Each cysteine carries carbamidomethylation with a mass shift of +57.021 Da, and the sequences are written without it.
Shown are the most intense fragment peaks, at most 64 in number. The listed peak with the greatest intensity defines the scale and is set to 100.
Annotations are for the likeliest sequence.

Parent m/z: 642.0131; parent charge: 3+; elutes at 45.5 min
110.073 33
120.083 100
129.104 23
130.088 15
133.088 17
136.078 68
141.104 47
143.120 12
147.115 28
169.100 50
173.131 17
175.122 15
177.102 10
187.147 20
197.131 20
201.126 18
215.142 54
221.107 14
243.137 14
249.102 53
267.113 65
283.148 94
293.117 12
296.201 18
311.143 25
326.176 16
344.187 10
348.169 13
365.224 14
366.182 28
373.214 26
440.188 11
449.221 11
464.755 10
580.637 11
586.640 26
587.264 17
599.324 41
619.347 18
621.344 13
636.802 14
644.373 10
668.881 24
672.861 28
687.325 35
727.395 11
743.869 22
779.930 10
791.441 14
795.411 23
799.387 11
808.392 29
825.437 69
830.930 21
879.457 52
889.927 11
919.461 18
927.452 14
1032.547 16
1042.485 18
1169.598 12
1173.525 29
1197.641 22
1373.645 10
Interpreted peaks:
| m/z | ion |
|---|---|
| 147.115 | y1 +K |
| 373.214 | y3 +PE |
| 644.373 | y6 +VTA |
| 791.441 | y7 +F |
| 464.755 | y8^2 +H |
| 1197.641 | y11 +PAT |
| 599.324 | y11^2 |
| 672.861 | y12^2 +F |
| 779.930 | y14^2 +TI |
| 267.113 | b2 +EH |
| 366.182 | b3 +V |
| 727.395 | b6 +TIF |
| 129.104 | y1-H2O |
| 130.088 | y1-NH3 |
| 249.102 | b2-H2O |
| 348.169 | b3-H2O |
| 449.221 | b4-H2O |
| 110.073 | immonium H |
| 120.083 | immonium F |
Match: EHVTIFPATHFVTAPEK (0.99)
Calculated mass: 1922.9890 Da; Mass error: +14.8 ppm; Intensity explained: 33%; Backbone bonds with an ion: 9 of 16; From protein: UvrABC system protein B (uvrB, A0A1D2LJC5); Residues: 240-256; Protein's organism: Brochothrix thermosphacta; Neutral mass: 1923.017 Da
Looks chimeric with: FYEITVMDGDKESTYK, charge 3, m/z 642.64; its peaks: b2 311.143, b3 440.188, y8 927.452, y9 1042.485, y10 1173.525, y12 1373.645

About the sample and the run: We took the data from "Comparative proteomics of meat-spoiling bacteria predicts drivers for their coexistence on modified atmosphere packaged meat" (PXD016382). The protein sample was treated with trypsin for digestion. Acquired on Q Exactive HF-X with HCD.